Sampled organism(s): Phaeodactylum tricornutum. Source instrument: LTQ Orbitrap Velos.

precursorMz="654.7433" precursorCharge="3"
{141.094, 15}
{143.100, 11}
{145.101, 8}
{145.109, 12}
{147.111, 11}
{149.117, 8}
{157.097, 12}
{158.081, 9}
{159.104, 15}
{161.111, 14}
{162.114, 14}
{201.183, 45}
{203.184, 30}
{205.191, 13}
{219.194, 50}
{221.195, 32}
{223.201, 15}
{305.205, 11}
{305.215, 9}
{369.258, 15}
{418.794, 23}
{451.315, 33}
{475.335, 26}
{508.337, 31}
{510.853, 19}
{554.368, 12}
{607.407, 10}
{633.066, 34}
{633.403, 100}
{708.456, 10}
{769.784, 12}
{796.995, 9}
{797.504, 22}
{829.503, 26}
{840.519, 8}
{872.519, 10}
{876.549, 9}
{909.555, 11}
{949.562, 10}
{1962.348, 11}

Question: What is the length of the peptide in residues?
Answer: It contains 10 residues.

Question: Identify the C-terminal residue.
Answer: K (lysine).

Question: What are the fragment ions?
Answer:
633.40: prec-CH4SO^3
451.32: y(1)
508.34: y(2)
475.34: b(3)^2
418.79: b(2)^2
510.85: b(4)^2
369.26: b(1)^2
554.37: b(5)^2
708.46: y(4)
607.41: y(3)
949.56: y(7)-CH4SO
305.22: tag ion

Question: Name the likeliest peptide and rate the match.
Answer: [iTRAQ8plex]-K[iTRAQ8plex]VIASM[Oxidation]TVGK[iTRAQ8plex]
Match confidence: 99%
Also possible: -

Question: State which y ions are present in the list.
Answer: y1, y2, y3 and y4.

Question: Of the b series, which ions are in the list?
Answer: b1, b2, b3, b4 and b5.